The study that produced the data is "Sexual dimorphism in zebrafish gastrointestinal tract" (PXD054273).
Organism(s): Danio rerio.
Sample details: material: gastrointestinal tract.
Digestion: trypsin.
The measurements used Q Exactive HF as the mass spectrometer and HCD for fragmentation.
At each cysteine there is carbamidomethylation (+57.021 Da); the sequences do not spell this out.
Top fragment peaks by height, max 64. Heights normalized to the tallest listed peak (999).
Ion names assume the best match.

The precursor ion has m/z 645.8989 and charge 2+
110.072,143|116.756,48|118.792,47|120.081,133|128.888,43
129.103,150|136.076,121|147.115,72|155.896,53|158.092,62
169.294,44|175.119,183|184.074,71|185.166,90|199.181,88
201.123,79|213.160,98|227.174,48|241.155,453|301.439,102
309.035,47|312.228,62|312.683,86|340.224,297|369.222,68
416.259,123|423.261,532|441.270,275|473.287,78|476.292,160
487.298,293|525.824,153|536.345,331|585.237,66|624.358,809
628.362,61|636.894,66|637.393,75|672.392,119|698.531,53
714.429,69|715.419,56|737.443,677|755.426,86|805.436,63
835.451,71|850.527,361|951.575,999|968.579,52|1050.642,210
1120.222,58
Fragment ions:
y8: 951.575
y5: 624.358
y6: 737.443
b4-H2O: 423.261
b2: 241.155
y7: 850.527
b5-H2O: 536.345
b3: 340.224
y4: 487.298
b4: 441.270
y9: 1050.642
y1: 175.119
y8++: 476.292
y9++: 525.824
immonium H: 110.072
y3: 416.259
a2: 213.160
internal LL-CO: 199.181
y5++: 312.683
internal VT: 201.123
precursor-H2O++ 13C: 637.393
y6++: 369.222
precursor-H2O++: 636.894
a3: 312.228
y1-NH3: 158.092
internal LL: 227.174
Shortlist:
1) (+27.99)-VLVTLLHALQR - high
Cleavages seen: 8 of 10; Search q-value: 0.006; From protein: Acat2 protein (acat2, Q7ZU18); Position in protein: 360-370; Precursor neutral mass: 1289.783 Da; Order taken from the database: V1-L2, L9-Q10